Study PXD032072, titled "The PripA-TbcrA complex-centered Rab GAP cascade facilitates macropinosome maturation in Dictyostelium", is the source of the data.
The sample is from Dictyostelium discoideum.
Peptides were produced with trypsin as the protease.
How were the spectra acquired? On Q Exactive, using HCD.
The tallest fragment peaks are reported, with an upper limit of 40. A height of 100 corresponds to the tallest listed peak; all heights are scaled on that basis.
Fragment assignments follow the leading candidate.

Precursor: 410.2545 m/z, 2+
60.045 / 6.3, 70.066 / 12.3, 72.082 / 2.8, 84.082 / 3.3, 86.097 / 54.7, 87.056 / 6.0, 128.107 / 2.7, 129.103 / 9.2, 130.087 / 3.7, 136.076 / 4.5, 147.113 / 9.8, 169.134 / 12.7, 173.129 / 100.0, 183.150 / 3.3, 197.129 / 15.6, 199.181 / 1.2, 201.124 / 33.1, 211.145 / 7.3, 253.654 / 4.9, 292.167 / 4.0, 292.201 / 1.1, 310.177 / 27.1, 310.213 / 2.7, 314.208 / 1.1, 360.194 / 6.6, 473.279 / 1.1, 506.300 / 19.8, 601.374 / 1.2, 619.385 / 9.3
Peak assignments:
* 147.113 = y1 +K
* 310.177 = y2 +Y
* 506.300 = y4 +PV
* 253.654 = y4^2
* 619.385 = y5 +L
* 201.124 = b2 +SL
* 314.208 = b3 +L
* 129.103 = y1-H2O
* 130.087 = y1-NH3
* 292.167 = y2-H2O
* 60.045 = a1
* 173.129 = a2
* 169.134 = int(PV-CO)
* 183.150 = int(LP-CO)
* 197.129 = int(PV)
* 211.145 = int(LP)
* 310.213 = int(LPV)
* 360.194 = int(PVY)
* 473.279 = int(LPVY)
* 70.066 = imm P
* 72.082 = imm V
* 84.082 = imm K-NH3
* 86.097 = imm L/I
* 136.076 = imm Y
Putative IDs: {"SLLPVYK": "95%"}
Error: +5.2 ppm
Explained intensity: 97%
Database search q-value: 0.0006
Protein: PH domain-containing protein DDB_G0275795 (DDB_G0275795, Q1ZXL0)
Taxon: Dictyostelium discoideum
Stretches of unproven order: S1-L2, P4-V5